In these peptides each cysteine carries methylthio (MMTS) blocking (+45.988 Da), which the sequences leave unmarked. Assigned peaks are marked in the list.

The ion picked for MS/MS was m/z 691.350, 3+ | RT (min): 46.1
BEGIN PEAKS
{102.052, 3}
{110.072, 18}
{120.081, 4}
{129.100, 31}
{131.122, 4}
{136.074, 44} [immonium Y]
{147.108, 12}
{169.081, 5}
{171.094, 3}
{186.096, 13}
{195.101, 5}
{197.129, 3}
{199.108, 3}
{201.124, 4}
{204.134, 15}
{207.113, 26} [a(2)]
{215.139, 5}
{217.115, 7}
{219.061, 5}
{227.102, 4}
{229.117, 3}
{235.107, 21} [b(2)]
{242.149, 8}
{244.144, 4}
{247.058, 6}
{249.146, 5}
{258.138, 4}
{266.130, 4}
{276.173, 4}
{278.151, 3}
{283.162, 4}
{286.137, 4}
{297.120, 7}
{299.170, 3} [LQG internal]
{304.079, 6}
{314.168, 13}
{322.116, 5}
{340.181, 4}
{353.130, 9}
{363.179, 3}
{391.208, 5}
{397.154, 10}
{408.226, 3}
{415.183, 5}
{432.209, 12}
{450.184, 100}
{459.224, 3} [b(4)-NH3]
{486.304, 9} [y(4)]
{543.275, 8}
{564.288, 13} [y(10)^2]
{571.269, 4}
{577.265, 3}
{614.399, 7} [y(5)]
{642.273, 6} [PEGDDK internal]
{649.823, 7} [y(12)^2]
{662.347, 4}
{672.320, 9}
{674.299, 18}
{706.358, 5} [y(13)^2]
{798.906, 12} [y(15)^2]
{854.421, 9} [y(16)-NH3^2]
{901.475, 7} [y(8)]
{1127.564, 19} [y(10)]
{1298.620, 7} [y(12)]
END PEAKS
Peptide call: AYLQGQIGNPEGDDKPNKK (confidence 90%)
Modifications: none
Intensity explained: 32%
Cleavages seen: 8 of 18
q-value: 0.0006
From protein: Fructose-bisphosphate aldolase (fba, Q0PAS0)
Location: 304-322
Taxon: Campylobacter jejuni

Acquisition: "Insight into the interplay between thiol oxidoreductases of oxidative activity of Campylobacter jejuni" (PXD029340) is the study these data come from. The sample material stems from Campylobacter jejuni subsp. jejuni 81116. The study characterises the oxidative Dsb disulfide-bond system of Campylobacter jejuni, combining structural and biochemical work on two monomeric DsbA proteins. Comparative proteomics of periplasmic extracts compared wild-type cells with a double mutant lacking DsbA1 and C8J_1298, with three biological replicates each, to identify Dsb substrates. Sample details: strain: 81116; genome: CP000814; material: cells; extract: periplasmic proteins (osmotic shock, TCA precipitation); medium: BHI with 5% fetal bovine serum; time: 16-18 h; setting: microaerobic, 37 °C. Digestion of the proteins employed trypsin. Instrument for these spectra: Q Exactive.